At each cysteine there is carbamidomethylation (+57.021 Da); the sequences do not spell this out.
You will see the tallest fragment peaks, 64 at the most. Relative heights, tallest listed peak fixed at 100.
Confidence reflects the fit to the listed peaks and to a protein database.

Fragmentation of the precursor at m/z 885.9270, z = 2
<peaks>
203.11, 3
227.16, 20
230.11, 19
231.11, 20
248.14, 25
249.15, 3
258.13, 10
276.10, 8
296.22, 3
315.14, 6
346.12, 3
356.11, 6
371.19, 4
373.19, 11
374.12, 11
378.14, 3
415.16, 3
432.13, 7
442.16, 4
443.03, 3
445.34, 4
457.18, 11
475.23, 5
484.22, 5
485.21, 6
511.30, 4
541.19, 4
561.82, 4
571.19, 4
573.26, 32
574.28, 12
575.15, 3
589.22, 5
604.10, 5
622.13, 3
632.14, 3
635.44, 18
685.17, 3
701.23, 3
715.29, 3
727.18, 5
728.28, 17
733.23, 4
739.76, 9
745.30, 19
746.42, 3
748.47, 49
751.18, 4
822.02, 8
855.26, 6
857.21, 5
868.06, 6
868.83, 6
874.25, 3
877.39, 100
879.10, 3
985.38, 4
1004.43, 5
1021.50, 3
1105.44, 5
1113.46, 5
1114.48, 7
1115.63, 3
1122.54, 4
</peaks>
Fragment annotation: 432.13 -> y3 +TRR, 745.30 -> y6 +PSE, 874.25 -> y7 +E, 1021.50 -> y8 +F, 1122.54 -> y9 +T, 635.44 -> y10(2+) +F, 748.47 -> y12(2+) +PE, 276.10 -> b2 +QF, 373.19 -> b3 +P, 415.16 -> y3-17, 728.28 -> y6-17, 1004.43 -> y8-17, 258.13 -> b2-18, 356.11 -> b3-17, 484.22 -> b4-18, 485.21 -> b4-17, 632.14 -> b5-17, 733.23 -> b6-17, 248.14 -> a2, 746.42 -> y6 iso1
Top hit: QFPEFTFEPSETRR, 99%
Modifications: none; Molecular formula: C80H115N21O25; Matched intensity: 35%; Bonds covered: 8 of 13; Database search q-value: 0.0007; Protein: Sulfate adenylyltransferase (sat, O34764); Species: Bacillus subtilis

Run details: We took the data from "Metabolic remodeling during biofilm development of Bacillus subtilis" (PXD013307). Organism of origin: Bacillus subtilis subsp. subtilis NCIB 3610 = ATCC 6051 = DSM 10. Digestion protease: trypsin. Peptides were fragmented with HCD. Fragments were measured at unit resolution, so match them within 0.5 m/z.